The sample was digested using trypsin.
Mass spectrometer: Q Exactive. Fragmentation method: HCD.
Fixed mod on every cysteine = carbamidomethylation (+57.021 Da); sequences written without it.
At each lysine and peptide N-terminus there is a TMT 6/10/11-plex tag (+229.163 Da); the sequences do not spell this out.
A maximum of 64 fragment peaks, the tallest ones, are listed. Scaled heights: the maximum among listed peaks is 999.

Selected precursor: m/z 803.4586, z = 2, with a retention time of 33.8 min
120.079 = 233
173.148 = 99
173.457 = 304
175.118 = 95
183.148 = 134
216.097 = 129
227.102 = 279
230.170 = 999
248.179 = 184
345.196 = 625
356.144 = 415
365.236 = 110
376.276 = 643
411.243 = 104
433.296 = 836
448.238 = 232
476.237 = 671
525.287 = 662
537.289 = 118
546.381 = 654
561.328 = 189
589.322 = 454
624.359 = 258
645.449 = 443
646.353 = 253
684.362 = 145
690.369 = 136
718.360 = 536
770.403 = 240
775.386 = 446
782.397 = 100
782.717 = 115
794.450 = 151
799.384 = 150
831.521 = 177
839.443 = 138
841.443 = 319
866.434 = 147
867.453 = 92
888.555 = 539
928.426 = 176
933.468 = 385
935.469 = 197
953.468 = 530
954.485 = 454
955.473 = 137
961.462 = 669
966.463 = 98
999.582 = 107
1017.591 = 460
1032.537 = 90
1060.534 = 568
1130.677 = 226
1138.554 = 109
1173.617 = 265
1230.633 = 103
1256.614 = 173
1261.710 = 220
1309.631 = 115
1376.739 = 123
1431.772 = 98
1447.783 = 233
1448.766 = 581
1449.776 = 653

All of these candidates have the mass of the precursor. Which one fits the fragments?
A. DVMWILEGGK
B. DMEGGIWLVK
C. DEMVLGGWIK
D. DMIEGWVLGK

Final answer: D, DMIEGWVLGK. Number of matched b and y ions: 6 for A, 6 for B, 4 for C and 18 for D.

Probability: 99%
Marked peaks:
230.170 → whole tag
345.196 → b1
376.276 → y1
433.296 → y2
448.238 → a2
476.237 → b2
546.381 → y3
561.328 → a3
589.322 → b3
645.449 → y4
690.369 → a4
718.360 → b4
775.386 → b5
794.450 → precursor-H2O++
831.521 → y5
888.555 → y6
933.468 → a6
961.462 → b6
999.582 → y7-H2O
1017.591 → y7
1032.537 → a7
1060.534 → b7
1130.677 → y8
1173.617 → b8
1230.633 → b9
1261.710 → y9